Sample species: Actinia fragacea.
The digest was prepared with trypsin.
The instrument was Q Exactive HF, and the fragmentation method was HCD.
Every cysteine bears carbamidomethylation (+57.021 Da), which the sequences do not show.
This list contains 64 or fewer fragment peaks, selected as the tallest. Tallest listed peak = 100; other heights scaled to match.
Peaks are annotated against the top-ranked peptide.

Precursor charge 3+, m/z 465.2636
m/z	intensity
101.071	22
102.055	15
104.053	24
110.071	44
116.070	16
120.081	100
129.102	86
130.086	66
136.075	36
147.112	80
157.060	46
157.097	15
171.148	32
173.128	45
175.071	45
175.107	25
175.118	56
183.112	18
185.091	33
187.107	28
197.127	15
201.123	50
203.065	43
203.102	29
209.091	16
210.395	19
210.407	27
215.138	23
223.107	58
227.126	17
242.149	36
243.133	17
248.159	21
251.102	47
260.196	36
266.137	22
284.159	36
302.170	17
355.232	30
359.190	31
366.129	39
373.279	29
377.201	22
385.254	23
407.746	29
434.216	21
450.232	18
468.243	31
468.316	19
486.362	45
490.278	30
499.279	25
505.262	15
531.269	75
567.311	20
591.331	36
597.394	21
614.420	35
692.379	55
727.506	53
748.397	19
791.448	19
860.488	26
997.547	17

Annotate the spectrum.
mz,ion
102.055,immonium E
116.070,y2-17^2+
129.102,y1-18
130.086,y1-17
147.112,y1
175.107,a2
185.091,b2-18
203.102,b2
248.159,y2
284.159,b3-18
302.170,b3
359.190,y3-18
377.201,y3
591.331,y5
692.379,y6
791.448,y7

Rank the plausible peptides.
TTVTTVVTTIETK (0.99)

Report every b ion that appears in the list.
b2 and b3.

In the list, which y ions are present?
y1, y2, y3, y5, y6 and y7.

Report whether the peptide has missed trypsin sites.
Zero.

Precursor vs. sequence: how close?
The deviation from the calculated m/z of 465.2643 is -1.6 ppm.